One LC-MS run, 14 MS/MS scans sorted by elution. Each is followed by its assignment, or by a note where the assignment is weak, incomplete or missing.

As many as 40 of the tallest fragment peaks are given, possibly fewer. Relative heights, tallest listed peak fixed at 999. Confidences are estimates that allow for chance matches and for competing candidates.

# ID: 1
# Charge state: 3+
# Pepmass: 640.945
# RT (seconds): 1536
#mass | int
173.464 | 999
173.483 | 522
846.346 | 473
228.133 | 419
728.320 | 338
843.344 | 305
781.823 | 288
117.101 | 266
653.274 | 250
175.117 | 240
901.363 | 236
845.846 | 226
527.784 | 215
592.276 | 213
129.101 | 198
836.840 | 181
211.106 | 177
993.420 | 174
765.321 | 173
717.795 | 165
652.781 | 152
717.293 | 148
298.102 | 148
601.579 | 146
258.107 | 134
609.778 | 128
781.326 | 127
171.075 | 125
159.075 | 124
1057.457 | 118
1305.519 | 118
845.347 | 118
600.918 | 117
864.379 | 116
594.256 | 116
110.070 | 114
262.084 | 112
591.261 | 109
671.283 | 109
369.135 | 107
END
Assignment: VQEGAESC[+57.0215]TIDHC[+57.0215]QQR with an M+3 precursor [confident]
PTMs: carbamidomethylation on C8 and carbamidomethylation on C13; Chemical formula: C74H120N26O30S2; Theoretical neutral mass: 1916.8105 Da; Residues whose order the peaks leave open: V1-Q2, G4-A5, E6-I10, C13-Q15
Ions assigned: y1 (175.117), y4 (591.261), y5 (728.320), y6 (843.344), y11++ (717.293), y13++ (781.326), y14++ (845.846), b2 (228.133), y14-H2O++ (836.840), y15-NH3++ (901.363), b2-NH3 (211.106), b10-H2O (1057.457), int EGA (258.107), imm(H) (110.070), y11++ isotope (717.795), y13++ isotope (781.823), y14++ isotope (846.346)

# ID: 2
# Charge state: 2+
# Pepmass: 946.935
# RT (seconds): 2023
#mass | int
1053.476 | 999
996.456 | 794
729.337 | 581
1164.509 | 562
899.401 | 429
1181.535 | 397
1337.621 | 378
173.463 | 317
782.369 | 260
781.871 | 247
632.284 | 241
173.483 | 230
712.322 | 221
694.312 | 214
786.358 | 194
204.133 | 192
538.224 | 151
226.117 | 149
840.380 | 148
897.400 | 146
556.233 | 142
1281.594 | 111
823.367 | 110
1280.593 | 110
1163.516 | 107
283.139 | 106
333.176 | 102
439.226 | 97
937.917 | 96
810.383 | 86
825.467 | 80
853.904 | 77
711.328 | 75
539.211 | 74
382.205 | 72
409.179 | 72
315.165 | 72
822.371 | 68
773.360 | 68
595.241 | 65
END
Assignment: GESGPQGVQGPP[+15.9949]GPP[+15.9949]GEEGK [leaning]
Ions assigned: y2 (204.133), y3 (333.176), y6 (632.284), y7 (729.337), y8 (786.358), y9 (899.401), y10 (996.456), y11 (1053.476), y12 (1181.535), y13 (1280.593), y14 (1337.621), y16++ (781.871), y17++ (810.383), y18++ (853.904), b6 (556.233), b8 (712.322), b9 (840.380), b10 (897.400), y3-H2O (315.165), y7-H2O (711.328), y12-H2O (1163.516), y16-NH3++ (773.360), b6-H2O (538.224), b6-NH3 (539.211), b7-H2O (595.241), b8-H2O (694.312), b9-H2O (822.371), prec-H2O++ (937.917), int PQ (226.117), int GPQ (283.139), int PQGV (382.205), y16++ isotope (782.369), y13 isotope (1281.594)

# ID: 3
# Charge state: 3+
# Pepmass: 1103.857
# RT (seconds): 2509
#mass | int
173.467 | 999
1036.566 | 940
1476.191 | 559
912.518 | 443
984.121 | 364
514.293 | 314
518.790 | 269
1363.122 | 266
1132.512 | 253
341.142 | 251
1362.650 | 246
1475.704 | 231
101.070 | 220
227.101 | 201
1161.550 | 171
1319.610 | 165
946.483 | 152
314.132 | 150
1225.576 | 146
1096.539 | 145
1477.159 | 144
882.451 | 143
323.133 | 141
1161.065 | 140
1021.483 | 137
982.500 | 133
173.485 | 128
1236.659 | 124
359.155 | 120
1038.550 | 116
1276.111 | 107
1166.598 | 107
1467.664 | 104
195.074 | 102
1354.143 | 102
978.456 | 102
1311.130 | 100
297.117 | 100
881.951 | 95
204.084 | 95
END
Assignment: ETQPESSTQETQAEAAANAQAEPPKAEPQAAK with an M+1 precursor [leaning] / ETQPESSTQ[+0.9840]ETQAEAAANAQAEPPKAEPQAAK [doubtful]
The 1 Da shift has two readings: isotope or deamidation.
Ions assigned (top candidate): y5 (514.293), y10 (1036.566), y10++ (518.790), y12 (1236.659), y18++ (881.951), y19++ (946.483), y22++ (1096.539), y23++ (1161.065), y27++ (1362.650), y29++ (1475.704), b3 (359.155), y27-NH3++ (1354.143), b3-H2O (341.142), int PES (314.132), imm(Q) (101.070), y18++ isotope (882.451)

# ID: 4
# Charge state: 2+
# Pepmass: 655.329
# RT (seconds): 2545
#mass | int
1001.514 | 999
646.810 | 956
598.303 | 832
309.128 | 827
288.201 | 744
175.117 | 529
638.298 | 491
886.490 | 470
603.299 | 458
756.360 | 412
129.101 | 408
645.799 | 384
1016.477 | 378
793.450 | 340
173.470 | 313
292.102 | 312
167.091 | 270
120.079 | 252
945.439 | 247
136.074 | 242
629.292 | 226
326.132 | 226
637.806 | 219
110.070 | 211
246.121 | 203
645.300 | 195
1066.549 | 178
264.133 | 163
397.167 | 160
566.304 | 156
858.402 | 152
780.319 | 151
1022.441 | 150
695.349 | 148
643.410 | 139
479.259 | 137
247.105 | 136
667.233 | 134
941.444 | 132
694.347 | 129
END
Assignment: NH[+57.0215]DNEIIELR [leaning]
Ions assigned: y1 (175.117), y2 (288.201), y5 (643.410), y7 (886.490), y8 (1001.514), y9++ (598.303), b2 (309.128), b5 (667.233), b6 (780.319), b8 (1022.441), b2-NH3 (292.102), prec-NH3++ (646.810), imm(H) (110.070)

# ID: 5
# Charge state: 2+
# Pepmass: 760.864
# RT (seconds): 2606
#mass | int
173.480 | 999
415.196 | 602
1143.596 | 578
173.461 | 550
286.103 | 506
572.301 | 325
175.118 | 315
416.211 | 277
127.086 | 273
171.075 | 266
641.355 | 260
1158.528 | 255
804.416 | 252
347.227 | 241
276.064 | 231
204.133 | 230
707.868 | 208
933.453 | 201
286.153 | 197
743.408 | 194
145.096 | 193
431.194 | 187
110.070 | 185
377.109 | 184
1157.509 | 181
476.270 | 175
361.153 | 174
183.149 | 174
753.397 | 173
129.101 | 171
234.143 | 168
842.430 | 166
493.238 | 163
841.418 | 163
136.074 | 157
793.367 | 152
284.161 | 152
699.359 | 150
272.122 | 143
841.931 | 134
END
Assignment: DC[+57.0215]TPIEYPKPDGK with an M+1 precursor [confident]
PTMs: carbamidomethylation on C2; Chemical formula: C66H102N16O23S; Theoretical neutral mass: 1518.7024 Da; Protein match: Electron transfer flavoprotein-ubiquinone oxidoreductase (ROHU_029510, A0A498LWE7); Residues whose order the peaks leave open: D1-C2, P4-I5, P8-K9, P10-D11, G12-K13
Ions assigned: y2 (204.133), y4 (416.211), y6 (641.355), y7 (804.416), y8 (933.453), y10 (1143.596), y10++ (572.301), b2 (276.064), b3 (377.109), y1-H2O (129.101), imm(Y) (136.074)

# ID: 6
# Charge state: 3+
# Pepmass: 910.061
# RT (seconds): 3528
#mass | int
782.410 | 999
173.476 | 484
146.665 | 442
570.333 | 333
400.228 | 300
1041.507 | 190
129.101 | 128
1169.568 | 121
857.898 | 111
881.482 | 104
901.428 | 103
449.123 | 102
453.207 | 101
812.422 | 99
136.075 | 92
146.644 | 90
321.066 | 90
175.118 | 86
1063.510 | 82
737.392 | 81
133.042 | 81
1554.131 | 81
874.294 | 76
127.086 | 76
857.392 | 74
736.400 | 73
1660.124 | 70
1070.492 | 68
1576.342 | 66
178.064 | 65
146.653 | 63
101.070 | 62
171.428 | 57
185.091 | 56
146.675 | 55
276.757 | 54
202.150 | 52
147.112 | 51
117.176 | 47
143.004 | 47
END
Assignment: C[+57.0215]C[+57.0215]QC[+57.0215]KPGYYGN[+0.9840]GIQC[+57.0215]VPDGIPQR [fairly confident]
PTMs: carbamidomethylation on C1, carbamidomethylation on C2, carbamidomethylation on C4, deamidation on N11 and carbamidomethylation on C15; Chemical formula: C113H174N34O37S4; Theoretical neutral mass: 2727.1662 Da; Residues whose order the peaks leave open: C4-I13, P17-D18, G19-I20, P21-Q22
Ions assigned: y1 (175.118), y3 (400.228), y5 (570.333), y7 (782.410), y8 (881.482), y9 (1041.507), y10 (1169.568), b2 (321.066), b3 (449.123), b7-NH3 (874.294), a1 (133.042), imm(Q) (101.070), imm(Y) (136.075)

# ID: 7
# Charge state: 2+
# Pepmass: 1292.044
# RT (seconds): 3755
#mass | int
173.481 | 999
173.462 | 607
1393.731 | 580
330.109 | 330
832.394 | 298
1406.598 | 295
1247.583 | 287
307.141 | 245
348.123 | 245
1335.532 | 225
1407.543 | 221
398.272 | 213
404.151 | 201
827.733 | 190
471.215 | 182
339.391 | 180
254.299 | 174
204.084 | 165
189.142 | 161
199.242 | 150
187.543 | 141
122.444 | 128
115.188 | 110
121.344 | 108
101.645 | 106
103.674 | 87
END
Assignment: ESMVC[+57.0215]AGGDGIVAGC[+57.0215]NGDSGGPLNC[+57.0215]K with an M+1 precursor [tentative]
Ions assigned: y2 (307.141), y8 (832.394), y13 (1335.532), y14 (1406.598), b3 (348.123), b3-H2O (330.109)

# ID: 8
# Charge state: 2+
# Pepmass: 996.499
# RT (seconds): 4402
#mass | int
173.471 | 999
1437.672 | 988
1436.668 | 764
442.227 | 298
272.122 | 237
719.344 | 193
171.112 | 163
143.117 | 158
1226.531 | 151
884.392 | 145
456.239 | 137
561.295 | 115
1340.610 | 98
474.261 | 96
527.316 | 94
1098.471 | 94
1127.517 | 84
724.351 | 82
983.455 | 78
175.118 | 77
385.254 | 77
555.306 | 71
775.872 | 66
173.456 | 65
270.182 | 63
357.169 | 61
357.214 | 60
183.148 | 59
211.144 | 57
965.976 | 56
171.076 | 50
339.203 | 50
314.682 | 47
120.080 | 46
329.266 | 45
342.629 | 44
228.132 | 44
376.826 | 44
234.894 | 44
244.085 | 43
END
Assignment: AVVGDIPIQDVC[+57.0215]YSPTTR with an M+1 precursor [fairly confident]
PTMs: carbamidomethylation on C12; Chemical formula: C86H139N23O29S; Theoretical neutral mass: 1989.9830 Da; Protein match: Phenazine biosynthesis-like domain-containing (ROHU_019792, A0A498N6F0); Residues whose order the peaks leave open: A1-V2, G4-D5, P7-I8, P15-T17
Ions assigned: y1 (175.118), y4 (474.261), y5 (561.295), y6 (724.351), y7 (884.392), y8 (983.455), y9 (1098.471), y10 (1226.531), y12 (1436.668), b2 (171.112), b3 (270.182), b5 (442.227), b6 (555.306), a2 (143.117), a6 (527.316), int VGD (272.122), int PIQ (339.203), int IQDV (456.239), y12 isotope (1437.672)

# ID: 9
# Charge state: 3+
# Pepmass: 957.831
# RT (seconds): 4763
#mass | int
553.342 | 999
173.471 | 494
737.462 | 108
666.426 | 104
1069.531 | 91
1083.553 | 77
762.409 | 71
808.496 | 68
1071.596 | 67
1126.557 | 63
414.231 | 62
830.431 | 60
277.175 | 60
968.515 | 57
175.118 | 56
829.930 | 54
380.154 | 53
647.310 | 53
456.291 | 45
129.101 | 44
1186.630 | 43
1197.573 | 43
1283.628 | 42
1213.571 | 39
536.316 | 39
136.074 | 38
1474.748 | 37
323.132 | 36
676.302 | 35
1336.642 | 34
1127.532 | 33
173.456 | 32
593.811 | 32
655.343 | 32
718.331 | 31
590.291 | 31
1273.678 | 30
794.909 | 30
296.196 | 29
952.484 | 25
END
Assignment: VTLEYRPVIDSSLNAEDC[+57.0215]AAIPPAIR with an M+1 precursor [fairly confident] / VTLEYRPVIDSSLN[+0.9840]AEDC[+57.0215]AAIPPAIR [doubtful]
The 1 Da shift has two readings: isotope or deamidation.
PTMs: carbamidomethylation on C18; Chemical formula: C125H204N34O41S; Theoretical neutral mass: 2869.4644 Da; Residues whose order the peaks leave open: V1-R6, P7-I9, S12-N14, P23-I25
Ions assigned (top candidate): y1 (175.118), y4 (456.291), y5 (553.342), y5++ (277.175), y6 (666.426), y7 (737.462), y8 (808.496), y9 (968.515), y10 (1083.553), y12 (1283.628), b6 (762.409), b9++ (536.316), b10 (1186.630), b11 (1273.678), b15++ (829.930), b3-H2O (296.196), imm(Y) (136.074), b15++ isotope (830.431)

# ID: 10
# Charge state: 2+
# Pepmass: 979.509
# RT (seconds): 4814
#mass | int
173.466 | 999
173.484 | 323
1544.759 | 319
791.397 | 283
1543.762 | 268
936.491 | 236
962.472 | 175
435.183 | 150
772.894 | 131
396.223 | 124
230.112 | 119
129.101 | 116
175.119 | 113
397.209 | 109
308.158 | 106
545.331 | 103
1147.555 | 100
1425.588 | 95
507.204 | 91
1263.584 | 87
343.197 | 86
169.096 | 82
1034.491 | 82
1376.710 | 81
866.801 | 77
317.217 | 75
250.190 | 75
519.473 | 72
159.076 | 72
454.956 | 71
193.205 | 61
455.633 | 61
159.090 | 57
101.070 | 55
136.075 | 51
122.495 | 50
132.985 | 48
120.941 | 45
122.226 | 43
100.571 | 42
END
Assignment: QTLAPAIDIQDPYNLER with an M+1 precursor [fairly confident]
PTMs: none; Chemical formula: C86H137N23O29; Theoretical neutral mass: 1955.9953 Da; Protein match: Threonine synthase-like 2 (ROHU_029065, A0A498LSH5); Residues whose order the peaks leave open: Q1-T2, P5-D8, Q10-D11, P12-E16
Ions assigned: y1 (175.119), y6 (791.397), y8 (1034.491), y9 (1147.555), y13 (1543.762), b2 (230.112), b3 (343.197), b4-H2O (396.223), b4-NH3 (397.209), a1 (101.070), imm(Y) (136.075), y13 isotope (1544.759)

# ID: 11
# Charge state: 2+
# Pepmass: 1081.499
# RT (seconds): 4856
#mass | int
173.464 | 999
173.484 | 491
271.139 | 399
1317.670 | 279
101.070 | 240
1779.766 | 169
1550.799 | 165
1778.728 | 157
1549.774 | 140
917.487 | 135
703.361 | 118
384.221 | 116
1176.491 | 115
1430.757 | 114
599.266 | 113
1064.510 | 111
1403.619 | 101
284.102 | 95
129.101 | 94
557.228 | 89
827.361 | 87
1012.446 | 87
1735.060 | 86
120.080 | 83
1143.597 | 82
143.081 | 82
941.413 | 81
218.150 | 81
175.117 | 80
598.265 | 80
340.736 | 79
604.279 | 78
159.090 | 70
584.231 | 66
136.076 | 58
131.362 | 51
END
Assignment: AAQIPYDVQYADIDYMER with an M+1 precursor [tentative] / AAQIPYDVQ[+0.9840]YADIDYMER [doubtful]
The 1 Da shift has two readings: isotope or deamidation.
Ions assigned (top candidate): y1 (175.117), y4 (598.265), y7 (941.413), y8 (1012.446), b2 (143.081), b3 (271.139), b4 (384.221), imm(Q) (101.070), imm(Y) (136.076), y4 isotope (599.266)

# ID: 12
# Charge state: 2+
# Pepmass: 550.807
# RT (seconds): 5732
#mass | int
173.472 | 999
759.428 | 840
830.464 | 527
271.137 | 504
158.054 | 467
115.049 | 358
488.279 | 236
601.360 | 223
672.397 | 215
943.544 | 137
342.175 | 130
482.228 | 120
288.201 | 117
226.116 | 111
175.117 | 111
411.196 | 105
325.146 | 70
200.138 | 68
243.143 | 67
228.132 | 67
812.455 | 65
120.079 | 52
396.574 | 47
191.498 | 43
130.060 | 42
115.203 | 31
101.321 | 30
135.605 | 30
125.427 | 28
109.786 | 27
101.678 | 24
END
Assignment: [+43.0058]-NLASALAELR [fairly confident]
PTMs: carbamylation on the N-terminus; Chemical formula: C46H81N15O16; Theoretical neutral mass: 1099.5986 Da; Protein match: Talin-1 isoform X1 (ROHU_010429, A0A498LW71); Residues whose order the peaks leave open: A7-E8
Ions assigned: y1 (175.117), y2 (288.201), y4 (488.279), y5 (601.360), y6 (672.397), y7 (759.428), y8 (830.464), y9 (943.544), b1 (158.054), b2 (271.137), b3 (342.175), y8-H2O (812.455), b3-NH3 (325.146), b4-H2O (411.196), b5-H2O (482.228), a1 (130.060), a2 (243.143)

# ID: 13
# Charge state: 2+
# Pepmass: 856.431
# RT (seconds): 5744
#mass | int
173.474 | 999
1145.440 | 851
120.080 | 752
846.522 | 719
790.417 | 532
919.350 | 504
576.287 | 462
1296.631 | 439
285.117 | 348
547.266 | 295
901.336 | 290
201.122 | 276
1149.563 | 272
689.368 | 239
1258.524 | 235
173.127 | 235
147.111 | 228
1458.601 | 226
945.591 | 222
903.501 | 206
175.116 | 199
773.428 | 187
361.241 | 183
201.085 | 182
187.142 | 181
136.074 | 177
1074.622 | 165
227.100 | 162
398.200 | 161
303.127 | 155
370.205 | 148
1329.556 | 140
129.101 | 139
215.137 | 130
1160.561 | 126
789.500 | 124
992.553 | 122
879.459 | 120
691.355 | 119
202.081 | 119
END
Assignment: [+57.0215]-SGTIFDNFLIADDVK [tentative]
Ions assigned: y1 (147.111), y5 (547.266), y7 (773.428), y10 (1149.563), y11 (1296.631), b2 (202.081), b3 (303.127), y1-H2O (129.101), b3-H2O (285.117), b4-H2O (398.200), imm(F) (120.080)

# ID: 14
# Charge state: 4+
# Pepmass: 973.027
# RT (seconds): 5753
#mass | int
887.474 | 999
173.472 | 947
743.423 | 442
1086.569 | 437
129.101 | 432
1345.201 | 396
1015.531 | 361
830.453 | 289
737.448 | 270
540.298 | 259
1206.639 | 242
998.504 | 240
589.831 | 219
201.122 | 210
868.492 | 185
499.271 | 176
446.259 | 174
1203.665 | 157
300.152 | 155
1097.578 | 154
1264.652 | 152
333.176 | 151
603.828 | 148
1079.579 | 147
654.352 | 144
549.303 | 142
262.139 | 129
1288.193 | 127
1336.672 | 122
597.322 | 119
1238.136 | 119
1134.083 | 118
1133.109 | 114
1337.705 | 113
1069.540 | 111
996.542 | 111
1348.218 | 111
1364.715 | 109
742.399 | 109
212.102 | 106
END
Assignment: DALKPVLMQTVEGTPVFLHTSPLVDIAQGSPSILADK with an M+1 precursor [fairly confident]
PTMs: none; Chemical formula: C175H287N43O54S; Theoretical neutral mass: 3887.0754 Da; Protein match: C-1-tetrahydrofolate synthase, cytoplasmic (H4Q32_014810, A0ABQ8LMV1); Residues whose order the peaks leave open: D1-L3, K4-L7, V11-T14, P15-S21, P22-L23, V24-D25, P31-I33, D36-K37
Ions assigned: y2 (262.139), y3 (333.176), y4 (446.259), y7 (743.423), y8 (830.453), y9 (887.474), y10 (1015.531), y11 (1086.569), b3 (300.152), b7 (737.448), b8 (868.492), b9 (996.542), b10 (1097.578), b10++ (549.303), b14++ (742.399), b21++ (1133.109), b23++ (1238.136), b25++ (1345.201), y1-H2O (129.101), y10-NH3 (998.504), y10-H2O++ (499.271), y11-NH3 (1069.540), y26-H2O++ (1337.705), b10-H2O (1079.579), b10-H2O++ (540.298), b11-H2O++ (589.831), b12-H2O++ (654.352), b13-H2O (1364.715), b25-NH3++ (1336.672), int TV (201.122), int PSILAD (597.322)

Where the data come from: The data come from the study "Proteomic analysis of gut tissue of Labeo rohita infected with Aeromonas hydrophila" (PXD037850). Sampled organism(s): Labeo rohita. The sample: material: intestine tissue; treatment: vehicle (PBS injection); time: 48 hours post infection. Peptides were produced with trypsin as the protease. Spectra from Orbitrap Fusion, fragmentation method HCD.